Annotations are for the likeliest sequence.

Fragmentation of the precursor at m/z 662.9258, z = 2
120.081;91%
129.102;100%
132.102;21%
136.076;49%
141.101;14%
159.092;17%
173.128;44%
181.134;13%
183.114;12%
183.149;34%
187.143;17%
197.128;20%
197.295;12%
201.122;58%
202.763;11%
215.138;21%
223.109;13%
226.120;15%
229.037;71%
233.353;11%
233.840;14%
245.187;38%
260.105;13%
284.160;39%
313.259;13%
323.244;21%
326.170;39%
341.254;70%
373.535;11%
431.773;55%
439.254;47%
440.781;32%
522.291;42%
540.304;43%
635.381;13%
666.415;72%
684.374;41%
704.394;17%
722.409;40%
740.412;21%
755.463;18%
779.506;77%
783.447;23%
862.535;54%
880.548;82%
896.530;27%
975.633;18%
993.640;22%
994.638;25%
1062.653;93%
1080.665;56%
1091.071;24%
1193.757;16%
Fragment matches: {"y(1)+": 132.102, "y(2)+": 245.187, "b(3)+": 341.254, "b(6)+": 666.415, "b(7)+": 779.506, "b(8)+": 880.548, "b(8)++": 440.781, "b(9)+": 993.640, "b(10)+": 1080.665, "b(11)+": 1193.757, "b(3)-H2O+": 323.244, "b(8)-H2O+": 862.535, "b(8)-H2O++": 431.773, "b(9)-H2O+": 975.633, "b(10)-H2O+": 1062.653, "a(3)+": 313.259, "int PVE": 326.170, "int PVEI": 439.254, "int PVEIT": 540.304, "b(9)+ M+1": 994.638}
Putative peptide: KIVPVEITISLL
Confidence in the match: 99%
PTMs: none; Elemental formula: C63H113N13O17; Theoretical neutral mass: 1323.8377 Da; Mass error: -0.5 ppm; Intensity explained: 48%; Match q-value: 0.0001; Protein's organism: Homo sapiens; Observed mass: 1323.837 Da

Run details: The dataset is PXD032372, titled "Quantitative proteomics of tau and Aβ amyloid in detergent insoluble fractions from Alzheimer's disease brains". The sample was obtained from Homo sapiens. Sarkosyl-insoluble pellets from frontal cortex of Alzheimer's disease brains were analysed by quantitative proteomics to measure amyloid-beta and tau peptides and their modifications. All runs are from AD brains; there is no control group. Sample details: material: frontal cortex; clinical group: Alzheimer's disease. Cleavage enzyme: Lys-N. For these measurements the instrument was Orbitrap Eclipse and fragmentation was done by HCD.